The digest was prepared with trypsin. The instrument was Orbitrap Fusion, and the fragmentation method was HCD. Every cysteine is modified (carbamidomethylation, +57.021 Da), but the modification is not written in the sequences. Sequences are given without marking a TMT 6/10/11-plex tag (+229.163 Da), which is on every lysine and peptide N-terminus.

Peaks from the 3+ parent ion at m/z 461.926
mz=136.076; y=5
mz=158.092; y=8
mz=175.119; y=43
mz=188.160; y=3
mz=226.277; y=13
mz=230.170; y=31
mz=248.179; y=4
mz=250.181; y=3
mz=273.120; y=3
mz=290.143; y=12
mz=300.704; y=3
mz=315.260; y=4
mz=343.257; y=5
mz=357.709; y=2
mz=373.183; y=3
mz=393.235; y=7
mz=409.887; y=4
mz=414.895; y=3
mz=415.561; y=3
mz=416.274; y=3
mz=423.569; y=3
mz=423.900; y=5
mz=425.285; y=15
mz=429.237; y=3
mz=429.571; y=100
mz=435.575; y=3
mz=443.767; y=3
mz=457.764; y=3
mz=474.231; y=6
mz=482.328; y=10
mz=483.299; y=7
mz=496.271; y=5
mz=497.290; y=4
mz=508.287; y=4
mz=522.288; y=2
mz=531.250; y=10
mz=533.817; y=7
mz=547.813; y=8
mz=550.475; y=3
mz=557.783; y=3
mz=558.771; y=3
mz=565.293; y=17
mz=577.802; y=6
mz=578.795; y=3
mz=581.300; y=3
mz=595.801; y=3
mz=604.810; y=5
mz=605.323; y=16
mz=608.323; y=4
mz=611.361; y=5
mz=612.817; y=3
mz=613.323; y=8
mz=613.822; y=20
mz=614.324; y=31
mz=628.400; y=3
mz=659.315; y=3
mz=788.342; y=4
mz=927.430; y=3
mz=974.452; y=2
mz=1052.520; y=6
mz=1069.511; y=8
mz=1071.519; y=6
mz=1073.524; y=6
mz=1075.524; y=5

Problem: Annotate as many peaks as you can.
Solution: {"175.119": "y1", "290.143": "y2", "496.271": "y6++", "393.235": "b1", "608.323": "b3", "483.299": "b4++", "547.813": "b5++", "605.323": "b6++", "158.092": "y1-NH3", "273.120": "y2-NH3", "136.076": "imm Y", "230.170": "cleaved tag"}

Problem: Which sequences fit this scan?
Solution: YSQKEDR, 95%

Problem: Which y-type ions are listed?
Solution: y1, y2 and y6.